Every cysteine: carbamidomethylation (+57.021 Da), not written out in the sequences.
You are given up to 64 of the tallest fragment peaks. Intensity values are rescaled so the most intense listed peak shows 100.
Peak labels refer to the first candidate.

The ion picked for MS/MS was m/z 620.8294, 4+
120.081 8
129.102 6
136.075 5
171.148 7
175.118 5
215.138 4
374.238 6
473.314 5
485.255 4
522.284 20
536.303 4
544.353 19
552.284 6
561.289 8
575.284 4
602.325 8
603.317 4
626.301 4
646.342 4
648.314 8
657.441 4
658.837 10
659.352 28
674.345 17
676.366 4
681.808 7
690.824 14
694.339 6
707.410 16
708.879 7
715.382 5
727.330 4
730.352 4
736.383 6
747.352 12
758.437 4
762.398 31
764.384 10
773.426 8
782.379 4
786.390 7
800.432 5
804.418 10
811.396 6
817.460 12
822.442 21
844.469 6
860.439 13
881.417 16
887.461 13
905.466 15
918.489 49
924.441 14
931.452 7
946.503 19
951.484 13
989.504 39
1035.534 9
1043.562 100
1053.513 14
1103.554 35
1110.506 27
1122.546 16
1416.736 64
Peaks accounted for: 175.12 y1 | 544.35 y4 | 657.44 y5 | 817.46 y6 | 946.50 y7 | 1043.56 y8 | 522.28 y8²⁺ | 1416.74 y11 | 708.88 y11²⁺ | 800.43 y6-NH3 | 171.15 a2 | 136.08 Y immonium
Possible sequences: {"VVATLCYEKPYLPECLQLKR": 0.90}
Calculated mass: 2479.2967 Da
Mass error: -3.3 ppm
Bonds covered: 7 of 19
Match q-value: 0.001
Order not fixed by the main ion series: V1-K9, P10-L12, Q17-K19
Likely co-fragmented peptide: DKSIMVWEIEEGNEDYAVAKR [z=4] - 473.31 y4 | 575.28 b5 | 822.44 y7 | 951.48 y8 | 1122.55 y10

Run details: The sample derives from Polytomella sp. SAG 198.80. Digested with trypsin. The instrument used was Q Exactive HF.